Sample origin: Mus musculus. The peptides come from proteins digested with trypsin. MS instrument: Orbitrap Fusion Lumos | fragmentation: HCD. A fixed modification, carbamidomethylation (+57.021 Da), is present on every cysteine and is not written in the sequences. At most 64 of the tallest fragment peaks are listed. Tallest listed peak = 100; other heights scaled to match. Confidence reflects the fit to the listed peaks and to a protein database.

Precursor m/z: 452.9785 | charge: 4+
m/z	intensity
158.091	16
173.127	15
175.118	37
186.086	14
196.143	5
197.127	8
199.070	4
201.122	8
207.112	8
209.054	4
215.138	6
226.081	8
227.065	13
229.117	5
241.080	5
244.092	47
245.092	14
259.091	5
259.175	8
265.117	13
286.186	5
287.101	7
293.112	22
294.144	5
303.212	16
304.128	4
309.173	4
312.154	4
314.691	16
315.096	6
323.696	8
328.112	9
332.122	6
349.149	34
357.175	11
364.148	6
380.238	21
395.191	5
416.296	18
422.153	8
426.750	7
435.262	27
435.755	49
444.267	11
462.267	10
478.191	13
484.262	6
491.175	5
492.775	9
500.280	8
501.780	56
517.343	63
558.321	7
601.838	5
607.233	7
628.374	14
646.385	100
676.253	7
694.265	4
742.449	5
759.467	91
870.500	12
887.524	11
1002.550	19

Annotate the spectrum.
646.385 -> y5 | 759.467 -> y6 | 517.343 -> y4 | 501.780 -> y8 2+ | 435.755 -> y7-NH3 2+ | 244.092 -> DQ internal | 175.118 -> y1 | 349.149 -> b3 | 435.262 -> y7-H2O 2+ | 293.112 -> YE internal | 380.238 -> y6 2+ | 1002.550 -> y8 | 416.296 -> y3 | 158.091 -> a2 | 303.212 -> y2 | 314.691 -> y5-H2O 2+ | 173.127 -> SL-CO internal | 628.374 -> y5-H2O | 186.086 -> b2 | 265.117 -> YE-CO internal | 478.191 -> b4 | 870.500 -> y7-NH3 | 444.267 -> y7 2+ | 357.175 -> LDQ internal | 887.524 -> y7 | 492.775 -> y8-H2O 2+ | 197.127 -> TL-H2O internal | 201.122 -> SL internal | 422.153 -> YEE internal | 323.696 -> y5 2+ | 259.175 -> y4 2+ | 607.233 -> b5 | 676.253 -> b6-H2O | 558.321 -> y9 2+ | 215.138 -> TL internal | 364.148 -> AYE internal | 332.122 -> b3-NH3 | 229.117 -> LD internal | 601.838 -> y10 2+ | 241.080 -> EE-H2O internal | 259.091 -> EE internal | 742.449 -> y6-NH3 | 286.186 -> y2-NH3 | 694.265 -> b6

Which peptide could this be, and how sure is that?
NAYEESLDQLETLKR
Est. probability: 0.99
Could also be: n/a

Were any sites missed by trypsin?
Missed sites: 1, after K14.

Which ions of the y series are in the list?
y1, y2, y3, y4, y5, y6, y7, y8, y9 and y10.

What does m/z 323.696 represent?
That's y5 2+ at m/z 323.696, in other words the last 5 residues (ETLKR), charge 2+.